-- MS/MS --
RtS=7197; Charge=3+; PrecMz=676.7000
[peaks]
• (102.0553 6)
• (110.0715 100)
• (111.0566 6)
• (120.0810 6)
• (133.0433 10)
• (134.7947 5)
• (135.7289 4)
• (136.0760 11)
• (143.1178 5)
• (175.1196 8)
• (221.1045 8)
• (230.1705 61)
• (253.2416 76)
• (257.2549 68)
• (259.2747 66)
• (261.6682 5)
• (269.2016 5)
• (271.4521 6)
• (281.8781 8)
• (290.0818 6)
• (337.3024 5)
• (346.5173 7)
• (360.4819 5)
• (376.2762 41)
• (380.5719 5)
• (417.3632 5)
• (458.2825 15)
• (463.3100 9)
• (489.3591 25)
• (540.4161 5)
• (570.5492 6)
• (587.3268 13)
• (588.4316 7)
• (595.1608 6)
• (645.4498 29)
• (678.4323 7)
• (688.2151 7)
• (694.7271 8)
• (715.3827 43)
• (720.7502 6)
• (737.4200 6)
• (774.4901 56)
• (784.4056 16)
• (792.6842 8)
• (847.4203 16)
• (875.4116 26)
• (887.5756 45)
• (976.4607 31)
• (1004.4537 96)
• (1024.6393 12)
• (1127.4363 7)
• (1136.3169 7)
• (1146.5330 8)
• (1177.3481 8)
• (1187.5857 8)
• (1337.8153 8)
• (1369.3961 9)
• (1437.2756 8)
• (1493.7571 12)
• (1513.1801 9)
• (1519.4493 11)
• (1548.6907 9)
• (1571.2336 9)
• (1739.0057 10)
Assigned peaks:
mz,ion
102.0553,imm E
110.0715,imm H
133.0433,imm C(cam)
230.1705,intact tag
290.0818,internal C[Carbamidomethyl]E
376.2762,y1
458.2825,b2
489.3591,y2
587.3268,b3
588.4316,y3
645.4498,y4
715.3827,b4
774.4901,y5
847.4203,a5
875.4116,b5
887.5756,y6
976.4607,a6
1004.4537,b6
1024.6393,y7
Likeliest peptide: [TMT6plex]-LDEQC[Carbamidomethyl]EHLEGVLK[TMT6plex], firm, 99%
Chemical formula: C82[13C]8H148N20[15N]2O28S
Calculated monoisotopic mass: 2027.0763 Da
Error: +0.9 ppm
Share of listed intensity explained: 55%
Backbone bonds with an ion: 11 of 12
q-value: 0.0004
Residues the ladder does not order: L1-D2

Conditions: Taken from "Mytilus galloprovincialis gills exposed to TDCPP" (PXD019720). Derived from Mytilus galloprovincialis. Sample details: run type: fraction series; material: gills; mixed conditions: control, solvent control (acetone) and TDCPP 10 µg/L at 7 and 28 days; extract: high pH reversed-phase peptide fraction; fraction: fraction 3. Enzyme used for proteolysis: trypsin. Measured on LTQ Orbitrap Elite.